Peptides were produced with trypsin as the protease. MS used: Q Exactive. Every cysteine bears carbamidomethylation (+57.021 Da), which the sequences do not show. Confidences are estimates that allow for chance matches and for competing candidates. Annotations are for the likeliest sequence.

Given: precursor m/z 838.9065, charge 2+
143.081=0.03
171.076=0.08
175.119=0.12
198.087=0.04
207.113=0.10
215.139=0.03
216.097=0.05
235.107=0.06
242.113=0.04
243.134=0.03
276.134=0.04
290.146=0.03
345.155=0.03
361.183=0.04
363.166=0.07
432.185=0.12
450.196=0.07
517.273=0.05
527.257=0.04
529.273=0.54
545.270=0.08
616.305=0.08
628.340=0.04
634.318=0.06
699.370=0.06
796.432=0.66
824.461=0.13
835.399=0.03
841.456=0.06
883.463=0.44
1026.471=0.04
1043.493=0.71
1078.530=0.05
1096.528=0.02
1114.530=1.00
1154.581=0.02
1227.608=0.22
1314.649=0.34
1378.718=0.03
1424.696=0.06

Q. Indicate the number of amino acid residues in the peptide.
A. 16 residues in total.

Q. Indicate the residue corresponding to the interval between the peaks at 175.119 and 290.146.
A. A residue mass of 115.027, that of aspartate (D), matches the observed gap of 115.027.

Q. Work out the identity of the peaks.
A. y1 175.12 | y2 290.15 | y3 361.18 | y5 529.27 | y8 796.43 | y9 883.46 | y10 1043.49 | y11 1114.53 | y12 1227.61 | y13 1314.65 | b2 235.11 | b3 363.17 | b4 450.20 | b6 634.32 | y10-NH3 1026.47 | y11-H2O 1096.53 | y14-H2O 1424.70 | b3-H2O 345.16 | b4-H2O 432.19 | b5-H2O 545.27 | b6-H2O 616.31 | a2 207.11 | internal AA 143.08 | internal QS-H2O 198.09 | internal QS 216.10 | internal SPG 242.11 | internal FQ 276.13

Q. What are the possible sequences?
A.
1. SFQSLACSPGLPAADR: 99%

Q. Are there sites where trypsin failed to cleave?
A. Missed sites: 0.

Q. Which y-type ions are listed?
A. y1, y2, y3, y5, y8, y9, y10, y11, y12 and y13.

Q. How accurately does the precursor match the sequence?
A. The calculated m/z is 838.9067, so the error is -0.2 ppm.

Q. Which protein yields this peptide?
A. PDZ and LIM domain protein 2 (PDLIM2, Q96JY6), residues 154 to 169.